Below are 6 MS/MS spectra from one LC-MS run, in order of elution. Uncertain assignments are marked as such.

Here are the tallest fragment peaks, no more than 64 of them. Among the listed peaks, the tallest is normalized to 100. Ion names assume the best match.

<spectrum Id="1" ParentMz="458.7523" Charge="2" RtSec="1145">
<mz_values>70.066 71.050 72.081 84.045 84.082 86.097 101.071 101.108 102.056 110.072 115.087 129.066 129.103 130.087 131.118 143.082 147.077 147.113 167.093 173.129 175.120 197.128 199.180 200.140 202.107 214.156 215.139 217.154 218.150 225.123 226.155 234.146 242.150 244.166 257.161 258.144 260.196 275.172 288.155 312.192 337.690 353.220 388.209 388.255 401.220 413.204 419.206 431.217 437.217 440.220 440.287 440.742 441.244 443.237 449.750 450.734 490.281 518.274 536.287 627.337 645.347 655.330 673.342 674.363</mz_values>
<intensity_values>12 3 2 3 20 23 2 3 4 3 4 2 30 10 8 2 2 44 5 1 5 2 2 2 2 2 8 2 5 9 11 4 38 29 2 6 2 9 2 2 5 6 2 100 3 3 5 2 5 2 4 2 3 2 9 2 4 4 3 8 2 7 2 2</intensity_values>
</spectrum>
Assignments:
147.113  y1 +K
244.166  y2 +P
337.690  y5++ +H[Carbamidomethyl]VH
437.217  b3 +EIH[Carbamidomethyl]
536.287  b4 +V
673.342  b5 +H
129.103  y1-H2O
130.087  y1-NH3
226.155  y2-H2O
225.123  b2-H2O
419.206  b3-H2O
518.274  b4-H2O
655.330  b5-H2O
102.056  a1
215.139  a2
645.347  a5
449.750  precursor-H2O++
431.217  internal H[Carbamidomethyl]VH
70.066  Imm-P
72.081  Imm-V
84.045  Imm-E-H2O
84.082  Imm-K-NH3
86.097  Imm-L/I
101.108  Imm-K
110.072  Imm-H
Call: EIH[Carbamidomethyl]VHPK
Estimated confidence: medium, 75%
Measured neutral mass: 915.490 Da

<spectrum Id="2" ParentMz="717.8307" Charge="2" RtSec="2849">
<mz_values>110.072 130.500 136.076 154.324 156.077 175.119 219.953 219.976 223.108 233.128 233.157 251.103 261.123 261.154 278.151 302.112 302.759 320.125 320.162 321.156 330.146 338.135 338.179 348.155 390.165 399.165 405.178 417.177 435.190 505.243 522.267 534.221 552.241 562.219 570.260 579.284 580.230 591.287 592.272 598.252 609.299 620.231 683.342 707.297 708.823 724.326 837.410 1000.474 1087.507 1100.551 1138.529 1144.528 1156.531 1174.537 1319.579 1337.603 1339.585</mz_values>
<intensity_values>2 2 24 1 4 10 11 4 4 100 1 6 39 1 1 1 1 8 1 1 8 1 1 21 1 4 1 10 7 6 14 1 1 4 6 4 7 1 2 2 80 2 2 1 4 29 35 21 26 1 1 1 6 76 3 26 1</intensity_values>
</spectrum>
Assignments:
175.119  y1 +R
338.179  y2 +Y
522.267  y4 +PS
609.299  y5 +S
724.326  y6 +D
837.410  y7 +L
1000.474  y8 +Y
1087.507  y9 +S
1174.537  y10 +S
1337.603  y11 +Y
261.123  b2 +PY
348.155  b3 +S
435.190  b4 +S
598.252  b5 +Y
321.156  y2-NH3
505.243  y4-NH3
591.287  y5-H2O
592.272  y5-NH3
707.297  y6-NH3
1156.531  y10-H2O
1319.579  y11-H2O
330.146  b3-H2O
417.177  b4-H2O
233.128  a2
320.162  a3
570.260  a5
708.823  precursor-H2O++
223.108  internal YS-CO
251.103  internal YS
320.125  internal YSS-H2O
338.135  internal YSS
136.076  Imm-Y
Call: PYSSYLDSPSYR
Estimated confidence: high, 99%
Calculated monoisotopic mass: 1433.6463 Da | Matched intensity: 90% | Species: Drosophila melanogaster | Measured neutral mass: 1433.647 Da

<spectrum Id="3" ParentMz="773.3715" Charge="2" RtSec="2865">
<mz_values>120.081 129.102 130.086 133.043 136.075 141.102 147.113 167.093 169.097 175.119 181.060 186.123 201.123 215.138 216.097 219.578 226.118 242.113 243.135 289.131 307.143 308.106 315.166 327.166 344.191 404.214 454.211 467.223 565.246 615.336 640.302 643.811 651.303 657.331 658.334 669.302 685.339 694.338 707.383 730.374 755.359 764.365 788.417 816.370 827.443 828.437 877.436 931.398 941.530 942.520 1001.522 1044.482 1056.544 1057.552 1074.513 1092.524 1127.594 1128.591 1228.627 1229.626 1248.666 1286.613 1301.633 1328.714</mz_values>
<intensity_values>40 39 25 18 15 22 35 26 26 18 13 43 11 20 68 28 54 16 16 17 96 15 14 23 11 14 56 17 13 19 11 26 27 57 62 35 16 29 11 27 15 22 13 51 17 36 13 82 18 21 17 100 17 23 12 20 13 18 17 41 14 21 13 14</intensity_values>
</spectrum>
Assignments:
147.113  y1 +K
307.143  y2 +C[Carbamidomethyl]
454.211  y3 +F
669.302  y5 +SQ
816.370  y6 +F
931.398  y7 +D
1044.482  y8 +L
1286.613  y10 +GK[Carbamidomethyl]
643.811  y10++
694.338  y11++ +T
730.374  b7
877.436  b8 +F
1092.524  b10 +SQ
129.102  y1-H2O
130.086  y1-NH3
289.131  y2-H2O
565.246  y4-NH3
242.113  b3-H2O
1074.513  b10-H2O
764.365  precursor-H2O++
216.097  internal SQ
308.106  internal FC[Carbamidomethyl]
344.191  internal TGK[Carbamidomethyl]
120.081  Imm-F
133.043  Imm-C(cam)
Call: GTTGK[Carbamidomethyl]LDFSQFC[Carbamidomethyl]K
Estimated confidence: medium, 75%
Measured neutral mass: 1544.728 Da

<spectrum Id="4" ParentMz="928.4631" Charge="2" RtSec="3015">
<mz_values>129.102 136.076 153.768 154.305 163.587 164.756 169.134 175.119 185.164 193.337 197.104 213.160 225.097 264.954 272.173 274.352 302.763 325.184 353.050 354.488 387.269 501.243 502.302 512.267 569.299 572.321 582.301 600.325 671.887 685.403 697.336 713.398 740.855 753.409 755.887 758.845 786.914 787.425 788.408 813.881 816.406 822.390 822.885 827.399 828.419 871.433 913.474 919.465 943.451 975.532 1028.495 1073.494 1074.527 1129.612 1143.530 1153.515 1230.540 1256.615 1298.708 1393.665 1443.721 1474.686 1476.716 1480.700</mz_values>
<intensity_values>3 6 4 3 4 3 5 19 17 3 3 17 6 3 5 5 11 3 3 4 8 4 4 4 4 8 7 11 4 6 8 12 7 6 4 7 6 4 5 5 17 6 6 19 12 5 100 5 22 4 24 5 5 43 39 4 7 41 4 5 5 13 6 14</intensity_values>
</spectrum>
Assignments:
175.119  y1 +R
387.269  y3 +IV
502.302  y4 +D
816.406  y7 +ANQ[Deamidated]
913.474  y8 +P
1028.495  y9 +D
1143.530  y10 +D
1256.615  y11 +L
1393.665  y12 +H
697.336  y12++
1480.700  y13 +S
740.855  y13++
822.390  y14++ +Y
213.160  b2 +VL
600.325  b5 +YSH
713.398  b6 +L
828.419  b7 +D
943.451  b8 +D
813.881  y14-NH3++
582.301  b5-H2O
185.164  a2
572.321  a5
685.403  a6
919.465  precursor-H2O++
197.104  internal SH-CO
225.097  internal SH
501.243  internal LYSH
136.076  Imm-Y
822.885  y14++ iso1
Call: VLYSHLDDPANQ[Deamidated]DIVR
Estimated confidence: medium, 65%
Alternatives: VLYSHLDDPAN[Deamidated]QDIVR - very low, 25%
Localization is not certain.
Species: Drosophila melanogaster | Measured neutral mass: 1854.912 Da

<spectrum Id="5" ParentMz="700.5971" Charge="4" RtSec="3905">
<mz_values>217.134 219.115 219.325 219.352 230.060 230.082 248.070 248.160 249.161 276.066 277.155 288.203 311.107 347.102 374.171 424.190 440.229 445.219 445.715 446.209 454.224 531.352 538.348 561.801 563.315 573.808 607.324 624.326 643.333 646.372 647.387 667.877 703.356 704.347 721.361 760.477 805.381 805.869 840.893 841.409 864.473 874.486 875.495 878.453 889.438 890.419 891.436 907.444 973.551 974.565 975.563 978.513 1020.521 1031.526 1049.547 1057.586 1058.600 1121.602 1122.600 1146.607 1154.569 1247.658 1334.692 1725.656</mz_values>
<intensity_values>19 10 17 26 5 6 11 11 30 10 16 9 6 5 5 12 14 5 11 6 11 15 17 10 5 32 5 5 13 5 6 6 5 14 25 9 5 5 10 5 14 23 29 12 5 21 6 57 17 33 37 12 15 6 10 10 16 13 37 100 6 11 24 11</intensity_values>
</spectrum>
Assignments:
288.203  y2 +LR
538.348  y4 +HI
864.473  y6 +YY
978.513  y7 +N
1049.547  y8 +A
1146.607  y9 +P
573.808  y9++
1247.658  y10 +T
624.326  y10++
1334.692  y11 +S
805.381  y13++ +N[Deamidated]C[Carbamidomethyl]
840.893  y14++ +A
890.419  y15++ +V
607.324  b5
721.361  b6 +N
907.444  b7 +W
454.224  b7++
1020.521  b8 +I
703.356  b6-H2O
704.347  b6-NH3
889.438  b7-H2O
445.219  b7-H2O++
445.715  b7-NH3++
230.060  internal C[Carbamidomethyl]S-H2O
248.070  internal C[Carbamidomethyl]S
276.066  internal N[Deamidated]C[Carbamidomethyl]
347.102  internal AN[Deamidated]C[Carbamidomethyl]
Call: QLHDINWIVAN[Deamidated]C[Carbamidomethyl]STPANYYHILR
Estimated confidence: high, 98%
Calculated monoisotopic mass: 2798.3599 Da | Matched intensity: 47% | Species: Drosophila melanogaster | Measured neutral mass: 2798.359 Da

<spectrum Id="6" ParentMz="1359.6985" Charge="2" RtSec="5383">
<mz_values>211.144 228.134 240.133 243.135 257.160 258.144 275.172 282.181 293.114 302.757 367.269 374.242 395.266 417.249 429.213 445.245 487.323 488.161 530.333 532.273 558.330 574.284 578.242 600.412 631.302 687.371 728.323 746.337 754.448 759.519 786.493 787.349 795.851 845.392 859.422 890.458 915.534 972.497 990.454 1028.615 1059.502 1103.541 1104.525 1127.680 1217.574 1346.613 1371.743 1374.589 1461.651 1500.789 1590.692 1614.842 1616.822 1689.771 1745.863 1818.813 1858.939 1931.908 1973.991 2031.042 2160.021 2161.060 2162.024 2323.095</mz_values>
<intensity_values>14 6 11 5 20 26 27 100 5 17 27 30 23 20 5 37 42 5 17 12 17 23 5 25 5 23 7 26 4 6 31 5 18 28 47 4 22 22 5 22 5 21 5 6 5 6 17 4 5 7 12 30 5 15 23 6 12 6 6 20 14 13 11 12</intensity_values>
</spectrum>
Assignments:
275.172  y2 +QK
374.242  y3 +V
487.323  y4 +L
600.412  y5 +L
786.493  y6 +W
915.534  y7 +E
1028.615  y8 +L
1127.680  y9 +V
1371.743  y11 +DE
1500.789  y12 +E
1614.842  y13 +N
1745.863  y14 +M
1858.939  y15 +L
1973.991  y16 +D
2031.042  y17 +G
2160.021  y18 +E
2323.095  y19 +Y
211.144  b2 +IP
282.181  b3 +A
395.266  b4 +L
558.330  b5 +Y
687.371  b6 +E
859.422  b8 +GD
972.497  b9 +L
1103.541  b10 +M
1217.574  b11 +N
1346.613  b12 +E
1461.651  b13 +D
1590.692  b14 +E
1689.771  b15 +V
1931.908  b17 +LE
257.160  y2-H2O
258.144  y2-NH3
367.269  a4
530.333  a5
228.134  internal VQ
243.135  internal LE
293.114  internal YE
429.213  internal LEW
445.245  internal PALY
488.161  internal NEDE
574.284  internal PALYE
Call: IPALYEGDLMNEDEVLEWLLVQK at M+1
Estimated confidence: medium, 80%
Alternatives: PIALYEGDLMNEDEVLEWLLVQK at M+1 - very low, 20%
These differ by one swap of neighbours.
Measured neutral mass: 2717.382 Da (M+1 peak)

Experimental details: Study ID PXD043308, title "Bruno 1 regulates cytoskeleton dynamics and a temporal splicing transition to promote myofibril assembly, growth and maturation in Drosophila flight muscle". Species: Drosophila melanogaster. Dissected flight muscle (30 flies per sample) processed with iST kit (trypsin); peptides separated on 25 cm C18 nanoLC column, 100 min gradient; Q Exactive HF, data-dependent top-10 acquisition, label-free. Sample details: material: flight muscle. The proteins underwent trypsin digestion. The mass spectrometer used was Q Exactive HF, with HCD as the fragmentation method.